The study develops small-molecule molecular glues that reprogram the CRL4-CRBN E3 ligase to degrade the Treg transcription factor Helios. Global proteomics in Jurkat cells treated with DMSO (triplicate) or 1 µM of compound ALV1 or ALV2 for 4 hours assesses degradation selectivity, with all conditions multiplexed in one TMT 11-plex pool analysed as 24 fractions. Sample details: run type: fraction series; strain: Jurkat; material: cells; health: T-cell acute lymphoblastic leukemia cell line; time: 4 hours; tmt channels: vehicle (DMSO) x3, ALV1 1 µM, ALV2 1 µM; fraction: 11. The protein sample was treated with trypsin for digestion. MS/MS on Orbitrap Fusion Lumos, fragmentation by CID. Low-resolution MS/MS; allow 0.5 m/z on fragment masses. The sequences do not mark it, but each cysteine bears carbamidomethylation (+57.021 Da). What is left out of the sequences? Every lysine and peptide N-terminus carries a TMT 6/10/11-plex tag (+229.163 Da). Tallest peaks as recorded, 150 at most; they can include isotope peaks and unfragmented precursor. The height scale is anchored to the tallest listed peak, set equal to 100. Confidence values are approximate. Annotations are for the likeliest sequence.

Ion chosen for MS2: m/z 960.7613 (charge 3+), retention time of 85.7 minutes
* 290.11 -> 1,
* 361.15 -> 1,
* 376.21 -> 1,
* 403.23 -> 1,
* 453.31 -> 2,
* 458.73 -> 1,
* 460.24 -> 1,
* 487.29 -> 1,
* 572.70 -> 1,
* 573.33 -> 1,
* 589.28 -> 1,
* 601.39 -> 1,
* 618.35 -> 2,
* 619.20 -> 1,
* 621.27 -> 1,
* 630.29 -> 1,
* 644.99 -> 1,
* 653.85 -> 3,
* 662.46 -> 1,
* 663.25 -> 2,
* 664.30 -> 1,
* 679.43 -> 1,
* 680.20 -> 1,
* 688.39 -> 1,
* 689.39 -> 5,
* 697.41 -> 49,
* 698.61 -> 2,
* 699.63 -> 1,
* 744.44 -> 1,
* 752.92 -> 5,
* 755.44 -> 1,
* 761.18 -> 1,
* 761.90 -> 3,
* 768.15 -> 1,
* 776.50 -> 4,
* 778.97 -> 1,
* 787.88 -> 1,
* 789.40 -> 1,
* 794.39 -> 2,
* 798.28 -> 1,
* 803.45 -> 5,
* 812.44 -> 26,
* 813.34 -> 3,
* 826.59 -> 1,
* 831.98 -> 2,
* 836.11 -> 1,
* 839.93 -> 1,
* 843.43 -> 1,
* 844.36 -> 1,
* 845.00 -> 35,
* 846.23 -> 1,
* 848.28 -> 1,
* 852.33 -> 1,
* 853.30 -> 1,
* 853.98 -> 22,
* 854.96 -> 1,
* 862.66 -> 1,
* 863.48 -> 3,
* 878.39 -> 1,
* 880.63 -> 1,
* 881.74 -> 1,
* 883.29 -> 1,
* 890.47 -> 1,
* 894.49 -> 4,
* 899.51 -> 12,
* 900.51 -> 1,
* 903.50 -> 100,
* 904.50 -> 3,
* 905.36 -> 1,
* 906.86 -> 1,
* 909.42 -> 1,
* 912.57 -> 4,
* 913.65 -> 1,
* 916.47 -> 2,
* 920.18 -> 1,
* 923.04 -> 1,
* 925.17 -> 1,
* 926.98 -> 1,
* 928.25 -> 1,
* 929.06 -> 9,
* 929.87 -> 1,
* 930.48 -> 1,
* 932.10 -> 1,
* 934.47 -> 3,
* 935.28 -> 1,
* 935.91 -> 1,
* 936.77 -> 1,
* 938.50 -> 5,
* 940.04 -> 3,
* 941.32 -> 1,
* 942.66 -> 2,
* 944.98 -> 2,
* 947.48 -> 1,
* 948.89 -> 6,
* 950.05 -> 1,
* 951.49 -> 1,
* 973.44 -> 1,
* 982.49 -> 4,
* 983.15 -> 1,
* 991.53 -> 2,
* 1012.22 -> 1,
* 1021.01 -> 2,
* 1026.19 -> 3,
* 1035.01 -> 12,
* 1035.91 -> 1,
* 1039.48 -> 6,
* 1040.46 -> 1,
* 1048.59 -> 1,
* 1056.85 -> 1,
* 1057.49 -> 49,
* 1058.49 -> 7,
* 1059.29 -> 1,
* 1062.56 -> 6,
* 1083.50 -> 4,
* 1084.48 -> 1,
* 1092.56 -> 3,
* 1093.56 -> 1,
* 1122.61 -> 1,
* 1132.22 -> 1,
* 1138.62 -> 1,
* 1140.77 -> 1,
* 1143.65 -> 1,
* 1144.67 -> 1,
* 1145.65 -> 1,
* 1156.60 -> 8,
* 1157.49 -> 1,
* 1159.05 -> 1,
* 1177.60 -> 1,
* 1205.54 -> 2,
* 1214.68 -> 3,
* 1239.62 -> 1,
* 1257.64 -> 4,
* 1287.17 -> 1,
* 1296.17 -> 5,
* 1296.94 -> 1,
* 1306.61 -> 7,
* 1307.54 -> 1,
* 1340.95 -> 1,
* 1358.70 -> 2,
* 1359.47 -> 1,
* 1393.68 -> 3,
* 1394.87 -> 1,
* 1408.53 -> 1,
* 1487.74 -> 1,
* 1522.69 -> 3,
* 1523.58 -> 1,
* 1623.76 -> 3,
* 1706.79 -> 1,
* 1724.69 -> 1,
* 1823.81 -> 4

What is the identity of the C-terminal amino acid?
Arginine [R].

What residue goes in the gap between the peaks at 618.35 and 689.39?
Taking the difference yields 71.04, in agreement with alanine (A), residue mass 71.04.

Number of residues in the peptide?
Residue count: 25.

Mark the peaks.
618.35: b(4), 619.20: b(4) M+1, 653.85: b(11)++, 689.39: b(5), 697.41: y(5), 698.61: y(5) M+1, 752.92: b(13)-H2O++, 761.90: b(13)++, 776.50: b(6), 803.45: b(14)-H2O++, 812.44: y(6), 813.34: y(6) M+1, 853.98: b(15)-H2O++, 863.48: b(7), 899.51: y(7), 900.51: y(7) M+1, 903.50: b(16)-H2O++, 912.57: b(16)++, 934.47: b(8), 935.28: b(8) M+1, 938.50: y(8)-H2O, 982.49: b(18)-H2O++, 1026.19: b(19)-H2O++, 1035.01: b(19)++, 1039.48: y(9)-H2O, 1040.46: y(9)-H2O M+1, 1057.49: y(9), 1058.49: y(9) M+1, 1062.56: b(9), 1083.50: b(20)-H2O++, 1092.56: b(20)++, 1156.60: y(10), 1157.49: y(10) M+1, 1214.68: b(22)++, 1257.64: y(11), 1296.17: b(23)++, 1306.61: b(11), 1307.54: b(11) M+1, 1358.70: y(12), 1393.68: b(12), 1394.87: b(12) M+1, 1522.69: b(13), 1523.58: b(13) M+1, 1623.76: b(14), 1823.81: b(16)

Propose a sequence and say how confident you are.
AGEMASSAQDESETTVTGSDPFYDR
Chance of being right: 0.99

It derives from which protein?
Kinesin-like protein KIF1B (KIF1B, O60333), residues 859 to 883.

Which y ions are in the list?
y5, y6, y7, y9, y10, y11 and y12.

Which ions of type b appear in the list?
b4, b5, b6, b7, b8, b9, b11, b12, b13, b14, b16, b19, b20, b22 and b23.